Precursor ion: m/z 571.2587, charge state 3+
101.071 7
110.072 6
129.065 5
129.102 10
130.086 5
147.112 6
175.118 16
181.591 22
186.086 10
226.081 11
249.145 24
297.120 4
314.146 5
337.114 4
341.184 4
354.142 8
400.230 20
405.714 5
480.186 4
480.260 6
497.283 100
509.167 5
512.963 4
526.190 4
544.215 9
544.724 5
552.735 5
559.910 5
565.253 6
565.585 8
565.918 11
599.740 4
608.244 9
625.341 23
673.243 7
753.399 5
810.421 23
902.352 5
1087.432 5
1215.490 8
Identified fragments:
y_1 +R	175.12
y_3 +PQ	400.23
y_4 +P	497.28
y_4++	249.15
y_5 +Q	625.34
y_6 +Q	753.40
y_7 +G	810.42
y_7++	405.71
b_6	673.24
b_8 +TQ	902.35
b_10 +GQ	1087.43
b_11 +Q	1215.49
y_4-NH3	480.26
b_2-H2O	226.08
b_3-H2O	354.14
b_5-H2O	526.19
parent-H2O+++	565.25
parent-NH3+++	565.59
int QG	186.09
int QGQ	314.15
imm Q	101.07
parent-NH3+++ iso1	565.92
Candidate: ENQGDETQGQQPPQR
Confidence in the match: 0.99
Modified residues: none; Calculated monoisotopic mass: 1710.7558 Da; Matched intensity: 73%; Bond coverage: 7 of 14; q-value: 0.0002; Source protein: Y-box-binding protein 1 (YBX1, P67809); Position in protein: 265-279; Organism: Homo sapiens; Order not shown by the fragments: E1-E6, T7-Q8, P13-Q14

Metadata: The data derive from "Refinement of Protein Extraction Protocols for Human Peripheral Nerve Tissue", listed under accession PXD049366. Material from Homo sapiens was analysed. Sample conditions: material: sural nerve tissue, fresh frozen; extract: RIPA buffer then 8 M urea, Bullet Blender; dose: 10000 µg tissue. The peptides result from digestion with trypsin. The spectra come from Orbitrap Eclipse, and fragmentation was by HCD.